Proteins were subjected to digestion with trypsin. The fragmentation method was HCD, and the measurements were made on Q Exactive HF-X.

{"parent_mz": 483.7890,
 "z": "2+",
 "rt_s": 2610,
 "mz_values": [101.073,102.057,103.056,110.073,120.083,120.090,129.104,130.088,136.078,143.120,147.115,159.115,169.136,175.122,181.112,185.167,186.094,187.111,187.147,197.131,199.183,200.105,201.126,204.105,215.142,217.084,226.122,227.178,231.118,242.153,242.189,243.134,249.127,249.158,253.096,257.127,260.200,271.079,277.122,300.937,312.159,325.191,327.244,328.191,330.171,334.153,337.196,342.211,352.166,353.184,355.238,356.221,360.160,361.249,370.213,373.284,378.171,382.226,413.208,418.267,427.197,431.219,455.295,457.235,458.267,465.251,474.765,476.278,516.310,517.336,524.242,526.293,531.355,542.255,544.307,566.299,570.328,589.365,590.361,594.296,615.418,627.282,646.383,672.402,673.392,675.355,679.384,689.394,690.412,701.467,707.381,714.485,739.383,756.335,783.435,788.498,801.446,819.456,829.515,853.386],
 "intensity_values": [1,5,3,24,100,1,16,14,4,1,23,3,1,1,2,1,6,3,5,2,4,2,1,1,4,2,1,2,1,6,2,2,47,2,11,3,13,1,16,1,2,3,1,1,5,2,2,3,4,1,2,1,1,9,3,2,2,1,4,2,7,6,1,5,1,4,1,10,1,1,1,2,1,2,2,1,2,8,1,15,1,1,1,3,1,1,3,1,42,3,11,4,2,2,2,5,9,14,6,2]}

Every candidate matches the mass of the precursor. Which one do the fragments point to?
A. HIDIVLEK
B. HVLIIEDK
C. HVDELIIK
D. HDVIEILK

D, that is, HDVIEILK. Ion types: b and y; matched: 2 for A, 2 for B, 8 for C and 11 for D.

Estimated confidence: 99%
Assignments: [(102.06, "imm(E)"), (110.07, "imm(H)"), (129.10, "y1-H2O+"), (130.09, "y1-NH3+"), (147.12, "y1+"), (242.19, "y2-H2O+"), (253.10, "b2+"), (260.20, "y2+"), (328.19, "int. DVI"), (334.15, "b3-H2O+"), (352.17, "b3+"), (356.22, "int. IEI"), (373.28, "y3+"), (455.30, "int. VIEI"), (457.24, "int. DVIE"), (465.25, "b4+"), (566.30, "a5+"), (594.30, "b5+"), (615.42, "y5+"), (679.38, "a6+"), (707.38, "b6+"), (714.49, "y6+"), (829.52, "y7+")]
Looks chimeric with: FETLDTLK/2 at m/z 483.77, with b2+ 277.12, y3+ 361.25, b3+ 378.17, y4+ 476.28, y5+ 589.37, y6+ 690.41, y7+ 819.46